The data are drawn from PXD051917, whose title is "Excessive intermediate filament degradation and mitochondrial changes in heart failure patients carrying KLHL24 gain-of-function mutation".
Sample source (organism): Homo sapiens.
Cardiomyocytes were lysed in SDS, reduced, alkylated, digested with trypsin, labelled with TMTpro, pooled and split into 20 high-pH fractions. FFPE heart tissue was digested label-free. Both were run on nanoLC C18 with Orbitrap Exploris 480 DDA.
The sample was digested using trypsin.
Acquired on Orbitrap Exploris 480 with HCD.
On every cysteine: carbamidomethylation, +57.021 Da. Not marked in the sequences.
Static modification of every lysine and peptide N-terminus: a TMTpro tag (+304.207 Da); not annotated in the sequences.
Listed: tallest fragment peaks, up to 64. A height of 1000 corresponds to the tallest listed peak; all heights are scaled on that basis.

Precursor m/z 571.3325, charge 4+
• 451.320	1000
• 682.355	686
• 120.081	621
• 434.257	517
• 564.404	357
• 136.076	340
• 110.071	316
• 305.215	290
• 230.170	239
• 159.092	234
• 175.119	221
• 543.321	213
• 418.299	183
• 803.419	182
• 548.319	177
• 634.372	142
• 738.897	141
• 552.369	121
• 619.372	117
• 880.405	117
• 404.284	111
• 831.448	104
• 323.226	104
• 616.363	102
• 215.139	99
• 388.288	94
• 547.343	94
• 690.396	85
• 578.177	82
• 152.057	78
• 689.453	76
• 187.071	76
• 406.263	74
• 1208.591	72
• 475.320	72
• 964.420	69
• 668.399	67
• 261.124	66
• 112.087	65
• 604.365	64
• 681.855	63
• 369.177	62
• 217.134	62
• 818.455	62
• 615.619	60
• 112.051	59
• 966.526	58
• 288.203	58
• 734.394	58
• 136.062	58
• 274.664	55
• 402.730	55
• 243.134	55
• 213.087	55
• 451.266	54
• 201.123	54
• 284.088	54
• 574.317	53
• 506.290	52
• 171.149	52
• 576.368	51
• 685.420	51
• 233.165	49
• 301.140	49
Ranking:
1. ERVDELTTDLEILK (firm)
Modifications: only the fixed ones
Chemical formula: C88[13C]14H174N20[15N]4O33
Calculated monoisotopic mass: 2281.3026 Da
Precursor error: -0.8 ppm
Explained intensity: 37%
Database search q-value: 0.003
Peak labels: 112.09 imm. R-NH3, 305.22 cleaved tag, 402.73 b4++, 406.26 a1+, 434.26 b1+, 451.32 y1+, 564.40 y2+, 574.32 b7++, 682.36 b9++, 738.90 b10++, 803.42 b11++